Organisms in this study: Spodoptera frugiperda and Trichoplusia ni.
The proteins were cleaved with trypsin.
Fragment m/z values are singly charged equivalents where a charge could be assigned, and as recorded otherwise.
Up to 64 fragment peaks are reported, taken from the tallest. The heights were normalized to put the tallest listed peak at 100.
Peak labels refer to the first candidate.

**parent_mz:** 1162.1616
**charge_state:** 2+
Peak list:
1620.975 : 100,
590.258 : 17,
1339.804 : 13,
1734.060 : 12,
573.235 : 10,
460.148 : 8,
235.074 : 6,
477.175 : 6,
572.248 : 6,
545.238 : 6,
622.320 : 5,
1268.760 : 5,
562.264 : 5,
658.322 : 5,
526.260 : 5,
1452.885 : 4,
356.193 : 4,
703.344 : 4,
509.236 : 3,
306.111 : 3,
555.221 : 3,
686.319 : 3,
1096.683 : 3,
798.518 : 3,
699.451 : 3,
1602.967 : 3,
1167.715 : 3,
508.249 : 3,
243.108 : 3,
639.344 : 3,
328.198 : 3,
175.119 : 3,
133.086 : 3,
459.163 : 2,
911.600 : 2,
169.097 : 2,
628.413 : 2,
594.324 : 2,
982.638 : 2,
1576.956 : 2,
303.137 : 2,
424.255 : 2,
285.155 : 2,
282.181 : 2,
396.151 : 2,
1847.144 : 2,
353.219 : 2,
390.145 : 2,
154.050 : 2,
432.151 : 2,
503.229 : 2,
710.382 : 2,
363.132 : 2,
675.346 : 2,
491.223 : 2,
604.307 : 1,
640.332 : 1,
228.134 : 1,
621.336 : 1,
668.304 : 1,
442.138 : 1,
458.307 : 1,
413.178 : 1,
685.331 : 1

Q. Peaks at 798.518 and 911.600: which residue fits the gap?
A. Gap of 113.082 observed, consistent with residue mass 113.084 for leucine or isoleucine (L/I).

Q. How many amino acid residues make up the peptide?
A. Its length is 24 residues.

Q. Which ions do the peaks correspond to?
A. 175.119 -> y1 | 458.307 -> y4 | 628.413 -> y6 | 699.451 -> y7 | 798.518 -> y8 | 911.600 -> y9 | 982.638 -> y10 | 1096.683 -> y11 | 1167.715 -> y12 | 1268.760 -> y13 | 1339.804 -> y14 | 1452.885 -> y15 | 1620.975 -> y17 | 1734.060 -> y18 | 1847.144 -> y19 | 235.074 -> b2 | 306.111 -> b3 | 363.132 -> b4 | 477.175 -> b5 | 590.258 -> b6 | 703.344 -> b7 | 1602.967 -> y17-H2O | 413.178 -> b5-CH4SO | 459.163 -> b5-H2O | 460.148 -> b5-NH3 | 526.260 -> b6-CH4SO | 572.248 -> b6-H2O | 573.235 -> b6-NH3 | 639.344 -> b7-CH4SO | 685.331 -> b7-H2O | 686.319 -> b7-NH3 | 562.264 -> a6 | 675.346 -> a7 | 169.097 -> int. PA | 228.134 -> int. NI | 243.108 -> int. AGN | 282.181 -> int. IPA | 285.155 -> int. GNI | 353.219 -> int. PAIA | 356.193 -> int. AGNI | 390.145 -> int. M[Oxidation]AGN

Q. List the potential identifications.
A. SM[Oxidation]AGNIIPAIATANAIVAGLAVLR - near certain, 99%

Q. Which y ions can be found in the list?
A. y1, y4, y6, y7, y8, y9, y10, y11, y12, y13, y14, y15, y17, y18 and y19.

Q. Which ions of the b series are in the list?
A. b2, b3, b4, b5, b6 and b7.